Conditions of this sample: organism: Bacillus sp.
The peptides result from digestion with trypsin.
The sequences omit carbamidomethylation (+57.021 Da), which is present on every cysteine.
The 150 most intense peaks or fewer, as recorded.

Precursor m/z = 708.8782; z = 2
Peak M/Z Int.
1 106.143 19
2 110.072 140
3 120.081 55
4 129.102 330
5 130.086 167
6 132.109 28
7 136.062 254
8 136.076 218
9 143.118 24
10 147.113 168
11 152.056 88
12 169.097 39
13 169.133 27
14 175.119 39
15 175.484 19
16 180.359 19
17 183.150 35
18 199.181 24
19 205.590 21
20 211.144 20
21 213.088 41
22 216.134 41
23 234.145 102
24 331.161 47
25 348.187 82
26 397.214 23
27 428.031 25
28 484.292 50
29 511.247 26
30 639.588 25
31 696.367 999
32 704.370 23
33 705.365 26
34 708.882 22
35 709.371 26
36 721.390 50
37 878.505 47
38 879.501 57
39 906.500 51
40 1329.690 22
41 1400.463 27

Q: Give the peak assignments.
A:
129.102 → y_1-H2O+
130.086 → y_1-NH3+
136.076 → immonium Y
147.113 → y_1+
183.150 → int. LP-CO
211.144 → int. LP
213.088 → int. PD
216.134 → y_2-H2O+
234.145 → y_2+
331.161 → y_3-NH3+
348.187 → y_3+
397.214 → b_7++
484.292 → b_4+
511.247 → y_4+
696.367 → b_6+
704.370 → y_6-NH3+
708.882 → precursor++
721.390 → y_6+
878.505 → a_8+
906.500 → b_8+

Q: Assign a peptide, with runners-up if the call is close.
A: RDVLPDPIYNSK (confidence 99%)

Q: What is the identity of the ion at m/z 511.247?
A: m/z 511.247: y_4+, the last 4 residues (YNSK), charge 1+.